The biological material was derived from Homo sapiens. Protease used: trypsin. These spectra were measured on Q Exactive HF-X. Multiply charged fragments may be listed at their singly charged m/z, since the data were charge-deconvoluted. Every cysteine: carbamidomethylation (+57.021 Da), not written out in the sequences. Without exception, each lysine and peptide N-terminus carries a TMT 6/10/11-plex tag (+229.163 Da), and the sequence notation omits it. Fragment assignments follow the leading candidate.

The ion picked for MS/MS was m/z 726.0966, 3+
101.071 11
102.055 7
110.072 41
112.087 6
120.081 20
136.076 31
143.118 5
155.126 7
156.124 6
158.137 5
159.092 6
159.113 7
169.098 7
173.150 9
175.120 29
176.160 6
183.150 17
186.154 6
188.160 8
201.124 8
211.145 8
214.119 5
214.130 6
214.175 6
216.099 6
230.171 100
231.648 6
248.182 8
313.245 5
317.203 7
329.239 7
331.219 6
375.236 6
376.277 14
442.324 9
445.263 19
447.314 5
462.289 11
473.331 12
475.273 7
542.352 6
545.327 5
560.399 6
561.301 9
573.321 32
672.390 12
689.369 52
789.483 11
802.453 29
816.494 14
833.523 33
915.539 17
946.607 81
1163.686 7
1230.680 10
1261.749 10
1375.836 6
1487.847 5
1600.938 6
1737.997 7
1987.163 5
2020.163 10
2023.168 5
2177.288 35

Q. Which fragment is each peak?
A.
| m/z | ion |
|---|---|
| 175.120 | y1 |
| 833.523 | y5 |
| 946.607 | y6 |
| 1261.749 | y9 |
| 331.219 | b1 |
| 475.273 | b3 |
| 689.369 | b5 |
| 802.453 | b6 |
| 915.539 | b7 |
| 1230.680 | b10 |
| 816.494 | y5-NH3 |
| 112.087 | imm(R-NH3) |
| 120.081 | imm(F) |
| 230.171 | cleaved tag |

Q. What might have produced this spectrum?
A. TGSVDIIVTDLPFGKR
Conf.: firm

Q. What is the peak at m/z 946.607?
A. Ion: y6. m/z: 946.607. Corresponds to the last 6 residues (LPFGKR), charge 1+.

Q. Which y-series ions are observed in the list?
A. y1, y5, y6 and y9.

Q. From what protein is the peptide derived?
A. tRNA (guanine(6)-N(2))-methyltransferase THUMP3 (THUMPD3, Q9BV44), residues 397 to 412.

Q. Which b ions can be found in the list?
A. b1, b3, b5, b6, b7 and b10.